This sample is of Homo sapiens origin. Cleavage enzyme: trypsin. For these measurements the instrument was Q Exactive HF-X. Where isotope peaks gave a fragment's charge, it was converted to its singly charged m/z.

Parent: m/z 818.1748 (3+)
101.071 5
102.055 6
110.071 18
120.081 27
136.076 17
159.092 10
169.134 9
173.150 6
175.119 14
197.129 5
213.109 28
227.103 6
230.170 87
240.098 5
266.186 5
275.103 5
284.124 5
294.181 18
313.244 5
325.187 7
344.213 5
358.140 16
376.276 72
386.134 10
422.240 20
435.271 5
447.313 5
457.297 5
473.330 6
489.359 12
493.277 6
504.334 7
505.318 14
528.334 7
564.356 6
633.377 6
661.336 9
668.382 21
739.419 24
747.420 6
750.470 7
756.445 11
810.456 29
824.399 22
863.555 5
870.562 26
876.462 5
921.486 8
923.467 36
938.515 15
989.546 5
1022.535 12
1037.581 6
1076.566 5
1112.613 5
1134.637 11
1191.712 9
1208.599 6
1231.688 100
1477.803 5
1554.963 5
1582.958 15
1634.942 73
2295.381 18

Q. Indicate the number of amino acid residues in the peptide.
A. It contains 16 residues.

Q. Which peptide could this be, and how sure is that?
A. (+229.16)-NLALDINELK(+229.16)PGNLLK(+229.16)
Est. probability: 0.99

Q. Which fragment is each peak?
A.
102.055 Imm-E
230.170 cleaved tag
344.213 b1
376.276 y1
457.297 b2
489.359 y2
528.334 b3
739.419 b5-NH3
756.445 b5
870.562 y6
1112.613 b8
1554.963 a10
1582.958 b10

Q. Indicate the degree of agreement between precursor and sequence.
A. The calculated value is m/z 818.1751, and the resulting error is -0.3 ppm.

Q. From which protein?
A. CCR4-NOT transcription complex subunit 1 (CNOT1, A5YKK6), residues 1289 to 1304.